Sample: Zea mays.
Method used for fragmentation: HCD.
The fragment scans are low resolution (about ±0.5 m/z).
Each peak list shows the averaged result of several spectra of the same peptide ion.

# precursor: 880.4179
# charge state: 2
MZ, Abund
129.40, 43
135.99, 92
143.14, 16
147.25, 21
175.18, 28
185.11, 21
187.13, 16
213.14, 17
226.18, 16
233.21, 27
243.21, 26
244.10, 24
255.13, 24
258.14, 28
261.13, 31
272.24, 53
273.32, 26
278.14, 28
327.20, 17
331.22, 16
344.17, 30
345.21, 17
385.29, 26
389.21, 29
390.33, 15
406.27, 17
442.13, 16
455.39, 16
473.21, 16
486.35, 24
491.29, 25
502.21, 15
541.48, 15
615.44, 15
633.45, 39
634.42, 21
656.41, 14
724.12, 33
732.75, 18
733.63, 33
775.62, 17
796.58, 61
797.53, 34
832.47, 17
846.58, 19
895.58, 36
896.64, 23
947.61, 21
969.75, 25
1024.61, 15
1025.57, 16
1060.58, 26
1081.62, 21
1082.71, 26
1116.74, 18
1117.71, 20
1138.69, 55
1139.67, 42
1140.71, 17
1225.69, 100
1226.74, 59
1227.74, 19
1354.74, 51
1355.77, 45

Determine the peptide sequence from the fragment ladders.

The precursor has m/z 880.4179 and charge 2+, which gives a neutral mass of 1758.821 Da.

Start at 19.018 (water plus a proton) and follow the y series from the C-terminus:
y1 175.18: +156.16 = R
y2 272.24: +97.06 = P
y3 385.29: +113.05 = L/I
y4 486.35: +101.06 = T
y5 633.45: +147.10 = F
y6 796.58: +163.13 = Y
y7 895.58: +99.00 = V
y8 1024.61: +129.03 = E
y9 1081.62: +57.01 = G
y10 1138.69: +57.07 = G
y11 1225.69: +87.00 = S
y12 1354.74: +129.05 = E
Last y -> MH+ (whole peptide): 405.09 = an unassigned stretch

b series, reading in from the N-terminus, initial value a proton (1.007):
b2 278.14: +277.13 = maybe N + Y; order not shown
b3 406.27: +128.13 = K/Q

Together the steps give [gap 277.13](K/Q)ESGGEVYFTLPR, with each open stretch written as its mass. I and L are not distinguished.

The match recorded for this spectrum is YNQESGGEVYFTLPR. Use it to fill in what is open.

- YN: calculated 277.106, observed 277.13
The peptide's calculated mass is 1758.821 Da.

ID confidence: near certain
Ions assigned:
175.18,y1
255.13,y2-NH3
261.13,b2-NH3
272.24,y2
278.14,b2
385.29,y3
389.21,b3-NH3
406.27,b3
486.35,y4
541.48,y9++
615.44,y5-H2O
633.45,y5
634.42,y5 isotope
796.58,y6
797.53,y6 isotope
895.58,y7
896.64,y7 isotope
1024.61,y8
1081.62,y9
1138.69,y10
1139.67,y10 isotope
1225.69,y11
1226.74,y11 isotope
1354.74,y12
1355.77,y12 isotope